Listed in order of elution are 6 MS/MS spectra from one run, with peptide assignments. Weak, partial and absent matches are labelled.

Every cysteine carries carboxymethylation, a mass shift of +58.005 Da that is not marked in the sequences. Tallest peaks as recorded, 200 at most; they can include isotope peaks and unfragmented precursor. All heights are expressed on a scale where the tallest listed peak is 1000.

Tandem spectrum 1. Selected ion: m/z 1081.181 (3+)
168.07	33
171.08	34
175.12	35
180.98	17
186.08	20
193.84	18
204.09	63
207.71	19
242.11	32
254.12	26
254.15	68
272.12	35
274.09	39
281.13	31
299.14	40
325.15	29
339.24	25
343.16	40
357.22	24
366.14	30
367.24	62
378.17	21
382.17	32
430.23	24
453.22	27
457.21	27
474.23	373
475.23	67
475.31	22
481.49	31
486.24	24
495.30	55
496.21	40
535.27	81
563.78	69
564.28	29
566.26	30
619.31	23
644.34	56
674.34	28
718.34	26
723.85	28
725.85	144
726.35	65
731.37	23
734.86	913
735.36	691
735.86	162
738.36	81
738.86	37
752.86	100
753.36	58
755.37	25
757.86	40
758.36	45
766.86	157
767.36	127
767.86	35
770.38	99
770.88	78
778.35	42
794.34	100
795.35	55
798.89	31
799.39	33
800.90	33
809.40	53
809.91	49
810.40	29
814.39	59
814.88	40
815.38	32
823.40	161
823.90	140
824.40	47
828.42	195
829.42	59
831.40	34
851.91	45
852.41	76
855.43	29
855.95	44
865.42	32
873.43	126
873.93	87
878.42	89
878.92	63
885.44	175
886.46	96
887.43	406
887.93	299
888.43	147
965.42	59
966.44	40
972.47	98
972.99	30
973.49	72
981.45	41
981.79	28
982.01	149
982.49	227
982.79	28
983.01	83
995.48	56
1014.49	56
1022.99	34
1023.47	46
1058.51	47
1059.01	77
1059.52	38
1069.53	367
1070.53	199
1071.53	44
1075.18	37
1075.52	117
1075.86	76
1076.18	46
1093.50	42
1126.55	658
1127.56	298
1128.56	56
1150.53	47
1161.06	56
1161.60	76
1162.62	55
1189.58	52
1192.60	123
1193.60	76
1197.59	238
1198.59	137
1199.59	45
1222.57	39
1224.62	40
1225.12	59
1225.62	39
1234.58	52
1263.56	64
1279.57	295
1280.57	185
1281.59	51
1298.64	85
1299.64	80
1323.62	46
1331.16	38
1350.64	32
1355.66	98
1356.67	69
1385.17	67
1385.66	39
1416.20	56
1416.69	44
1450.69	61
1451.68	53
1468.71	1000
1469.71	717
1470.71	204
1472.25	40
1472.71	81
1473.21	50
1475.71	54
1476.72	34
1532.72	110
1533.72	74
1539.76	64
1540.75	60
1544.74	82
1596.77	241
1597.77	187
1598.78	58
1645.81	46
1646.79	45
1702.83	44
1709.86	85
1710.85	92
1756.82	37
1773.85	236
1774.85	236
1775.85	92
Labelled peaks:
y1 175.12
y4 474.23
y6 644.34
y7 731.37
y8 828.42
y9 885.44
y10 972.47
y11 1069.53
y11^2 535.27
y12 1126.55
y12^2 563.78
y13 1197.59
y14 1298.64
y15 1355.66
y16 1468.71
y16^2 734.86
y17 1539.76
y17^2 770.38
y18 1596.77
y18^2 798.89
y19 1709.86
y19^2 855.43
y22^2 982.01
y27^2 1224.62
b3 242.11
b4 299.14
b9 794.34
b12 1093.50
b13 1150.53
b14 1279.57
b17 1532.72
b17^2 766.86
b18 1645.81
b18^2 823.40
b19 1702.83
b19^2 851.91
b20 1773.85
b20^2 887.43
b23^2 1022.99
b24^2 1058.51
y4-NH3 457.21
y16-H2O 1450.69
y16-H2O^2 725.85
y22-H2O^2 972.99
y22-NH3^2 973.49
y30-NH3^2 1350.64
b4-H2O 281.13
b17-H2O^2 757.86
b17-NH3^2 758.36
b18-H2O^2 814.39
b18-NH3^2 814.88
b20-NH3 1756.82
b20-H2O^2 878.42
prec-H2O^3 1075.18
prec-NH3^3 1075.52
internal GP(+15.99) 171.08
internal P(+15.99)GT-H2O 254.12
internal PGV 254.15
internal P(+15.99)GT 272.12
internal AP(+15.99)GT 343.16
internal PGVL 367.24
internal PGVLGA 495.30
internal P(+15.99)P(+15.99)GPD 496.21
y4 iso1 475.23
y12^2 iso1 564.28
y16-H2O^2 iso1 726.35
y16^2 iso1 735.36
y16^2 iso2 735.86
b17^2 iso1 767.36
b17^2 iso2 767.86
y17^2 iso1 770.88
b9 iso1 795.35
y18^2 iso1 799.39
b18^2 iso1 823.90
b18^2 iso2 824.40
y8 iso1 829.42
b19^2 iso1 852.41
b20-H2O^2 iso1 878.92
b20^2 iso1 887.93
b20^2 iso2 888.43
b24^2 iso1 1059.01
b24^2 iso2 1059.52
y11 iso1 1070.53
y11 iso2 1071.53
prec-NH3^3 iso1 1075.86
y12 iso1 1127.56
y12 iso2 1128.56
y13 iso1 1198.59
y13 iso2 1199.59
y27^2 iso1 1225.12
y27^2 iso2 1225.62
b14 iso1 1280.57
y14 iso1 1299.64
y15 iso1 1356.67
y16 iso1 1469.71
y16 iso2 1470.71
b17 iso1 1533.72
y17 iso1 1540.75
y18 iso1 1597.77
y18 iso2 1598.78
y19 iso1 1710.85
b20 iso1 1774.85
b20 iso2 1775.85
Best hit: GPSGP(+15.99)P(+15.99)GPDGNKGEPGVLGAP(+15.99)GTAGPSGPSGLP(+15.99)GER (less likely); or GPSGPP(+15.99)GP(+15.99)DGNKGEPGVLGAP(+15.99)GTAGPSGPSGLP(+15.99)GER (less likely)

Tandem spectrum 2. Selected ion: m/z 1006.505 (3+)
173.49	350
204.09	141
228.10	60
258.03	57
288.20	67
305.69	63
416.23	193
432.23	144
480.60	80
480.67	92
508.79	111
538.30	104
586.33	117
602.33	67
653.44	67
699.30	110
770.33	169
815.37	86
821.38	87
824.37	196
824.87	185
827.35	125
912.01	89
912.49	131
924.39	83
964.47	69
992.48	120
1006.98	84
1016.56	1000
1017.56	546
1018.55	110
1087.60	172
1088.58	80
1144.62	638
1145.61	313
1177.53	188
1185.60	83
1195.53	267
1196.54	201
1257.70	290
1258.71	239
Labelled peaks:
y4 416.23
y6 586.33
y10 1016.56
y10^2 508.79
y11 1087.60
y12 1144.62
y13 1257.70
y19^2 912.01
b8 699.30
b9 770.33
b10 827.35
b11 924.39
b14 1195.53
b14-H2O 1177.53
y10 iso1 1017.56
y10 iso2 1018.55
y12 iso1 1145.61
b14 iso1 1196.54
y13 iso1 1258.71
Best hit: GPSGEP(+15.99)GTAGPP(+15.99)GTP(+15.99)GPQGILGAP(+15.99)GFLGLPGSR (less likely); or GPSGEP(+15.99)GTAGPP(+15.99)GTP(+15.99)GPQGILGAPGFLGLP(+15.99)GSR (less likely)

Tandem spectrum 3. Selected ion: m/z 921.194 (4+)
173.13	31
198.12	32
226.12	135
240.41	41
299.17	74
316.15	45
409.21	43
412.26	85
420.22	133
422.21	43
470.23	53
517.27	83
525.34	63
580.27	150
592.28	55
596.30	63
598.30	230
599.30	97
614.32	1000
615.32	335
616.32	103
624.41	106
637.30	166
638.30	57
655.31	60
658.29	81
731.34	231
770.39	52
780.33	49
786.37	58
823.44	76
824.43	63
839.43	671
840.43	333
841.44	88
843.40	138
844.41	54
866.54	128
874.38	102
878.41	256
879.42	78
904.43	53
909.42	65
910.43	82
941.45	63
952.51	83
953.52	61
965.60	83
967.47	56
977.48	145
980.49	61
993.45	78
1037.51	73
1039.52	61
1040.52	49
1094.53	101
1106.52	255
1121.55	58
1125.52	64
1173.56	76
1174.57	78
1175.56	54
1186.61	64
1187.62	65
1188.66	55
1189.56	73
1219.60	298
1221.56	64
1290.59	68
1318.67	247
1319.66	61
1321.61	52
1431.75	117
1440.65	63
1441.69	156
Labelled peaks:
y4 517.27
y5 614.32
y7 839.43
y7^2 420.22
y8 952.51
y10 1186.61
y21^2 1121.55
b8 655.31
b14 1173.56
y5-H2O 596.30
b7-H2O 580.27
b8-H2O 637.30
internal AGP 226.12
internal PGPP(+15.99)G 422.21
y5 iso1 615.32
y5 iso2 616.32
b8-H2O iso1 638.30
y7 iso1 840.43
y7 iso2 841.44
y8 iso1 953.52
b14 iso1 1174.57
b14 iso2 1175.56
y10 iso1 1187.62
Best hit: TGDAGPVGP(+15.99)PGPPGPP(+15.99)GPPGPPSGGFDFSFLPQPP(+15.99)QEK (less likely); or TGDAGPVGPP(+15.99)GPPGP(+15.99)PGPPGPPSGGFDFSFLPQPP(+15.99)QEK (less likely); or TGDAGPVGPPGPP(+15.99)GP(+15.99)PGPPGPPSGGFDFSFLPQPP(+15.99)QEK (less likely)

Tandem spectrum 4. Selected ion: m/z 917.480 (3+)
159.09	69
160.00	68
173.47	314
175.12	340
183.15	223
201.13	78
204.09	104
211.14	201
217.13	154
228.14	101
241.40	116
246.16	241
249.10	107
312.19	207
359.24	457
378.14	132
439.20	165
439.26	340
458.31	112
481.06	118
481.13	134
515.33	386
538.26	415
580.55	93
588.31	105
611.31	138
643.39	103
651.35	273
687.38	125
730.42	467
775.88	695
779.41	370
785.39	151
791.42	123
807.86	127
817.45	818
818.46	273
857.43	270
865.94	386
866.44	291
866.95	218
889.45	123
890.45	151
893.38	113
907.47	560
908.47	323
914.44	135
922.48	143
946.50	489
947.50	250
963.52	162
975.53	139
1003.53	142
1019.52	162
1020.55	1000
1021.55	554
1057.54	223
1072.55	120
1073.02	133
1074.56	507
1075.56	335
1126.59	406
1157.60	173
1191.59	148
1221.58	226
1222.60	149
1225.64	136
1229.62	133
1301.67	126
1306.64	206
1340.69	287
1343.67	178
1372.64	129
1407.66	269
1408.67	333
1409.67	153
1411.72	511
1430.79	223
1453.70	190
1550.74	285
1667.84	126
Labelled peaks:
y1 175.12
y2 246.16
y3 359.24
y4 458.31
y5 515.33
y6 643.39
y7 730.42
y8 817.45
y9 946.50
y10 1074.56
y11 1221.58
y13 1407.66
y16^2 865.94
y17^2 922.48
b4 439.20
b5 538.26
b6 651.35
b7 779.41
b8 907.47
b9 1020.55
y10-NH3 1057.54
y11-CH4SO 1157.60
y13-CH4SO 1343.67
y16-NH3^2 857.43
b8-H2O 889.45
b8-NH3 890.45
b9-NH3 1003.53
internal LP-CO 183.15
internal LP 211.14
internal PLLD 439.26
y8 iso1 818.46
y16^2 iso1 866.44
y16^2 iso2 866.95
b8 iso1 908.47
y9 iso1 947.50
b9 iso1 1021.55
y10 iso1 1075.56
y13 iso1 1408.67
y13 iso2 1409.67
Best hit: DAVH(+15.99)VLQQLPLLDAM(+15.99)QESSQGVLAR (more likely than not)

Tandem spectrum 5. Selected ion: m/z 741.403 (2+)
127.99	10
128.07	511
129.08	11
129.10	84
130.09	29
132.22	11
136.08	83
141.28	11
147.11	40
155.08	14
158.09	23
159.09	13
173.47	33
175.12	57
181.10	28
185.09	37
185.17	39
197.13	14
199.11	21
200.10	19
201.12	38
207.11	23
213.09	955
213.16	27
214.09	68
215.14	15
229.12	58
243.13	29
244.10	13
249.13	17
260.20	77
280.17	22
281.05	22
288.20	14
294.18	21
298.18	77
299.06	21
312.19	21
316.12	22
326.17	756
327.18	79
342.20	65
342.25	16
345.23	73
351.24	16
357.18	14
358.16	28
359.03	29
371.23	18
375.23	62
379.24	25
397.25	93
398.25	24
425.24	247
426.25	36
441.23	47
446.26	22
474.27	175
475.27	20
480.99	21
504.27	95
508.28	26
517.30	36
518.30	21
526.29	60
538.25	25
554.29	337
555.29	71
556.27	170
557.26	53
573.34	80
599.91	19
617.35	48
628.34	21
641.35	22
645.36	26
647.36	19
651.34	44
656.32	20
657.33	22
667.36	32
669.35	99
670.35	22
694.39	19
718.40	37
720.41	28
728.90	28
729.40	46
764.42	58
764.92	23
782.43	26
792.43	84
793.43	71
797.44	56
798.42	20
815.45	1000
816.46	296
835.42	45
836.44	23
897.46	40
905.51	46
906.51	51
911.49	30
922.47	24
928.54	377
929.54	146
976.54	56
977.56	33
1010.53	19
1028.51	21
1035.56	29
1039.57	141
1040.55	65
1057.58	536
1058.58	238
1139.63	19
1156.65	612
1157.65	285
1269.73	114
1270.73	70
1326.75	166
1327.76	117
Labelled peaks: none made
Best hit: none found

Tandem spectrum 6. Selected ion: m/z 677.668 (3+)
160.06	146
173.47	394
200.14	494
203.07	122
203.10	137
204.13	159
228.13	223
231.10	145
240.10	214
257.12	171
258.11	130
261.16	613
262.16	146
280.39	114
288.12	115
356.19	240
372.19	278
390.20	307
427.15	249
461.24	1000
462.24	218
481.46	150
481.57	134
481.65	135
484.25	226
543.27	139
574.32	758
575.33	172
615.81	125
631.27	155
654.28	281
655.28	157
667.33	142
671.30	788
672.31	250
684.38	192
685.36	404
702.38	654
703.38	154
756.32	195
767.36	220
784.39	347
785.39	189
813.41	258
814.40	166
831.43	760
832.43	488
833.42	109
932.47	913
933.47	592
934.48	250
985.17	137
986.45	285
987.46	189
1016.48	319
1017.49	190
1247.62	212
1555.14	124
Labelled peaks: none made
Best hit: not identified

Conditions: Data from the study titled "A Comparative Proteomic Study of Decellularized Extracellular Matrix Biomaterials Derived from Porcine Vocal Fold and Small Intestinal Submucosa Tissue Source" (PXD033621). Origin (species): Sus scrofa. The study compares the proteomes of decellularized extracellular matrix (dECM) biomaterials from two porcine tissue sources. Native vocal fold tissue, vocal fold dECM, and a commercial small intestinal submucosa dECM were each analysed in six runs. Vocal fold dECM made by NaCl lysis, nuclease and isopropanol washes, then cryomilling. Lysates run as a single stacking gel band, reduced with DTT, alkylated with iodoacetic acid, trypsin digested. Nano-LC C18 3 h gradient, Orbitrap Fusion, HCD top speed. Sample details: material: vocal fold; treatment: decellularized. Peptides were generated by digestion with trypsin. Instrument used: Orbitrap Fusion.